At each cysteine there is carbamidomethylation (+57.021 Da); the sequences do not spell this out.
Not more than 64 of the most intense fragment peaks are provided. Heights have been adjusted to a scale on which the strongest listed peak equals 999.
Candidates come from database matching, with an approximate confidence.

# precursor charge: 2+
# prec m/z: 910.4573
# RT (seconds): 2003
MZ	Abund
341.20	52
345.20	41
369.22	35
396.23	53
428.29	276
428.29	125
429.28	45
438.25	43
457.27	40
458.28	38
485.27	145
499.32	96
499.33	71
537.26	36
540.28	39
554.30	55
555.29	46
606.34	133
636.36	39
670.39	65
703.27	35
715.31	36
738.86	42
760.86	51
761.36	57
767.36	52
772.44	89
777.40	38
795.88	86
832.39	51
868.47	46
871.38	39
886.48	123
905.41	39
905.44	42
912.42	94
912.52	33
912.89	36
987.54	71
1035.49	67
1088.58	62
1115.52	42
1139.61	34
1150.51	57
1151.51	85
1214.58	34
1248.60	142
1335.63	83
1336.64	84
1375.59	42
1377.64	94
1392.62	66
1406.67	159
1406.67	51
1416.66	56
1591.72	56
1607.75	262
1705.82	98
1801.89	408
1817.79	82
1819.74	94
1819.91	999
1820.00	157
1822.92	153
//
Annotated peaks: y3 +HGK = 341.20; y4 +P = 438.25; y6 +PA = 606.34; y8 +GN = 777.40; y10 +EE = 1035.49; y11 +D = 1150.51; y13 +NL = 1377.64; y14 2+ +V = 738.86; y15 +M = 1607.75; b6 = 670.39; b11 = 1214.58; b5-NH3 = 540.28; precursor = 1819.91
Ranked matches: {"IVMVNLDEEGNPAPHGK": 0.99}
Elemental formula: C78H126N22O26S; Precursor mass error: +3.6 ppm; Bonds covered: 9 of 16; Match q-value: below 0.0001

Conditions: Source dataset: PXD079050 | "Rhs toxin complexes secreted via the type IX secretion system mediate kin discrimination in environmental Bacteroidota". The sample under study is from Chryseobacterium nematophagum. Experimental condition: material: culture supernatant (secreted proteins); time: overnight culture; extract: TCA precipitation. Proteolysis was carried out with trypsin. Spectra were acquired on timsTOF HT.